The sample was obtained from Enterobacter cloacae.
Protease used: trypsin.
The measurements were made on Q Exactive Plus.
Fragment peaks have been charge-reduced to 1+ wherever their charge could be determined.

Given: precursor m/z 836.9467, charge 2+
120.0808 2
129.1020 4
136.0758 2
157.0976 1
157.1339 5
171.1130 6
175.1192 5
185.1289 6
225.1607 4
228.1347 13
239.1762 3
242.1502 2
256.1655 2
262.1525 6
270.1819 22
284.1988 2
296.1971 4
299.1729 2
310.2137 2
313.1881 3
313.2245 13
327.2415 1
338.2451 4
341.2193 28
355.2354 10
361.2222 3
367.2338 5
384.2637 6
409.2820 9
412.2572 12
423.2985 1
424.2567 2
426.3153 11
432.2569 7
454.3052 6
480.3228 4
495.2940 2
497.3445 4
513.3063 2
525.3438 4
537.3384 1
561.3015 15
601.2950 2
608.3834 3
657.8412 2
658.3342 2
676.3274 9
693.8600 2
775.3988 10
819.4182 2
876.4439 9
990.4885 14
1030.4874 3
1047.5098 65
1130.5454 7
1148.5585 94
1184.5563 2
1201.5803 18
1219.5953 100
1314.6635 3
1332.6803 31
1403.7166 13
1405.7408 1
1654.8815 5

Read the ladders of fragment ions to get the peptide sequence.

Converting the precursor at m/z 836.9467 (2+) to neutral mass gives 1671.879 Da.

From a start of water plus a proton (19.018), the y ions read from the C-terminal end:
y1 175.1192: +156.1014 = R
y2 262.1525: +87.0333 = S
y3 361.2222: +99.0697 = V
y4 432.2569: +71.0347 = A
y5 561.3015: +129.0446 = E
y6 676.3274: +115.0259 = D
y7 775.3988: +99.0714 = V
y8 876.4439: +101.0451 = T
y9 990.4885: +114.0446 = N
y10 1047.5098: +57.0213 = G
y11 1148.5585: +101.0487 = T
y12 1219.5953: +71.0368 = A
y13 1332.6803: +113.0850 = L/I
y14 1403.7166: +71.0363 = A
From the final y ion to the whole peptide (MH+): 269.17 = a gap that may be L/I + R (this step gives no order)

b-ion ladder, read starting at the N-terminus, from a single proton (1.007):
b2 171.1130: +170.1057 = a gap that may be A + V, or G + L/I (this step gives no order)
b3 270.1819: +99.0689 = V
b4 341.2193: +71.0374 = A
b5 454.3052: +113.0859 = L/I
b6 525.3438: +71.0386 = A

Result: [170.1057 Da]VALATGNTVDEAVSR, incomplete where a mass is shown. L stands for leucine or isoleucine, which have the same mass.

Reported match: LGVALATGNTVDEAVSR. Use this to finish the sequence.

170.1057 = LG (calculated 170.106)
Whole peptide: calculated 1671.879 Da, measured 1671.879.

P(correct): 0.99
Ion assignments: 175.1192 y1, 262.1525 y2, 361.2222 y3, 432.2569 y4, 561.3015 y5, 676.3274 y6, 775.3988 y7, 876.4439 y8, 990.4885 y9, 1047.5098 y10, 1148.5585 y11, 1219.5953 y12, 1332.6803 y13, 1403.7166 y14, 171.1130 b2, 270.1819 b3, 341.2193 b4, 454.3052 b5, 525.3438 b6, 1030.4874 y10-17, 1130.5454 y11-18, 1201.5803 y12-18, 601.2950 y12-18^2, 1314.6635 y13-18, 657.8412 y13-18^2, 658.3342 y13-17^2, 608.3834 b7-18, 313.2245 a4, 497.3445 a6, 129.1020 internal GV-28, 157.0976 internal GV, 157.1339 internal AL-28, 185.1289 internal AL, 228.1347 internal GVA, 256.1655 internal ALA, 284.1988 internal VAL, 355.2354 internal VALA